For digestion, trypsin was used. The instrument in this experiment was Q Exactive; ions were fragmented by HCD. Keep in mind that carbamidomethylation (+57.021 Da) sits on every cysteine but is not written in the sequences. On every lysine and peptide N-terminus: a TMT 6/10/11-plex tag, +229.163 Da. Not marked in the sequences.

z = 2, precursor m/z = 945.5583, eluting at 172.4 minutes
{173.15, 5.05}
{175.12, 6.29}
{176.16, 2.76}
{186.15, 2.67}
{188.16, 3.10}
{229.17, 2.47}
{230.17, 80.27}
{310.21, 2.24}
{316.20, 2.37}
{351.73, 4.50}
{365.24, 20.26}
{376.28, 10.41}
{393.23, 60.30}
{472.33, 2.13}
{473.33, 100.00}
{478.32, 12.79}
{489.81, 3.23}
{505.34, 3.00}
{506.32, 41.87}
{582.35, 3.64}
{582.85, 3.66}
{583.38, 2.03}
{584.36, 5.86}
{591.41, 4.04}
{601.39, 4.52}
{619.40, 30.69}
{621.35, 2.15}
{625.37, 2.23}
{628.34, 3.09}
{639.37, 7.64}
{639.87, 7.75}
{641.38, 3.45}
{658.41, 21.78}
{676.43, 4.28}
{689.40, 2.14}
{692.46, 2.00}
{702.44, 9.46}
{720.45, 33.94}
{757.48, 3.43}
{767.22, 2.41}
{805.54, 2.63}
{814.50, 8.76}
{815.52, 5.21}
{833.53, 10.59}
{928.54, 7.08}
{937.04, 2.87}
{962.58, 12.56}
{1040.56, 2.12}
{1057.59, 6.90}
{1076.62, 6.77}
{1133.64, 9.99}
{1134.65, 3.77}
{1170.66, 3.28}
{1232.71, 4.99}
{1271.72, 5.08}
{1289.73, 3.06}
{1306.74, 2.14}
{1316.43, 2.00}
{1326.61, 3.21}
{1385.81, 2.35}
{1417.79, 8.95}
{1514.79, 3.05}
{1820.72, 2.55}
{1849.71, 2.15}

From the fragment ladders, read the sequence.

Precursor record: m/z 945.5583 | charge 2+ | neutral mass 1889.102 Da.

y series, reading in from the C-terminus, initial value water plus a proton (19.018):
y1 376.28: +357.26 = K(+229.16)
y2 473.33: +97.05 = P
y3 601.39: +128.06 = Q
y4 658.41: +57.02 = G
y5 757.48: +99.07 = V
y6 814.50: +57.02 = G
y7 928.54: +114.04 = N
y8 1057.59: +129.05 = E
y9 1170.66: +113.07 = L/I
y10 1271.72: +101.06 = T
How far from the last y ion to MH+? 618.39 = a gap of unknown composition

For the b series, read from the N-terminus and start from a proton (1.007):
b1 393.23: +392.22 = Y with the terminal +229.16
b2 506.32: +113.09 = L/I
b3 619.40: +113.08 = L/I
b4 720.45: +101.05 = T
b5 833.53: +113.08 = L/I
b6 962.58: +129.05 = E
b7 1076.62: +114.04 = N
b8 1133.64: +57.02 = G
b9 1232.71: +99.07 = V
b10 1289.73: +57.02 = G
b11 1417.79: +128.06 = Q
Remainder from the last b ion to MH+ minus water: 454.31 = a gap that fits K(+229.16) + P (order open)

The match is the peptide YILTIENGVGQPK. Its calculated mass is 1889.103 Da. The masses do not tell L from I, so that choice is not read from the ladders.

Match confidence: 0.99
Peak annotations:
230.17	cleaved tag
365.24	a1
376.28	y1
393.23	b1
473.33	y2
478.32	a2
506.32	b2
583.38	y3-H2O
584.36	y3-NH3
591.41	a3
601.39	y3
619.40	b3
641.38	y4-NH3
658.41	y4
692.46	a4
702.44	b4-H2O
720.45	b4
757.48	y5
805.54	a5
814.50	y6
815.52	b5-H2O
833.53	b5
928.54	y7
937.04	p-NH3^2
962.58	b6
1040.56	y8-NH3
1057.59	y8
1076.62	b7
1133.64	b8
1134.65	b8 iso1
1170.66	y9
1232.71	b9
1271.72	y10
1289.73	b10
1417.79	b11